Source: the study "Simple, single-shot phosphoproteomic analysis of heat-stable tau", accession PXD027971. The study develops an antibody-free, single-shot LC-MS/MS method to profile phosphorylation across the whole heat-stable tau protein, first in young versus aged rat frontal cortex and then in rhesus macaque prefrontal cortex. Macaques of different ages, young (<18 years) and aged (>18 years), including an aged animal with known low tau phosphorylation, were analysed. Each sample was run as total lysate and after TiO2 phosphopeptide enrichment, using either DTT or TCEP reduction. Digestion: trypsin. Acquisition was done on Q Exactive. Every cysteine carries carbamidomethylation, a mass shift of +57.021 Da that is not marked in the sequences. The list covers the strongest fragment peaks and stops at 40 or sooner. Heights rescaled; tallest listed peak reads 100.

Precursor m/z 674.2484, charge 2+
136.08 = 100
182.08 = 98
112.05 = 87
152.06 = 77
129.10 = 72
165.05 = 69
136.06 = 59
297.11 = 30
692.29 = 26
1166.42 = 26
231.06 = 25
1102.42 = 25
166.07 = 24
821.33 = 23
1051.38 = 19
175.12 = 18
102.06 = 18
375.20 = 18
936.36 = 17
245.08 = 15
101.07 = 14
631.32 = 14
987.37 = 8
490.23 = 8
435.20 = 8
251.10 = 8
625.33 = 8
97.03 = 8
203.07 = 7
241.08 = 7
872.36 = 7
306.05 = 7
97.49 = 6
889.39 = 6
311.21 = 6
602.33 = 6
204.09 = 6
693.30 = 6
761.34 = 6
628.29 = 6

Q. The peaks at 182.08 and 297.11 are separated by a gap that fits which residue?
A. They sit 115.03 apart, and that matches aspartate (D) (residue mass 115.03).

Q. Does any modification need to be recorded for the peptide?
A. Yes, specifically oxidation on M3.

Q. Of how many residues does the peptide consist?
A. A total of 11 residues.

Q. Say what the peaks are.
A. {"y1": 182.08, "y2": 297.11, "b3": 375.20, "b4": 490.23, "b6": 692.29, "b7": 821.33, "b8": 936.36, "b9": 1051.38, "b10": 1166.42, "b3-64": 311.21, "b6-64": 628.29, "b8-64": 872.36, "b10-64": 1102.42, "imm(E)": 102.06, "imm(Y)": 136.08}

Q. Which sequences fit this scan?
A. KVM(ox)DSDEDDDY (confident)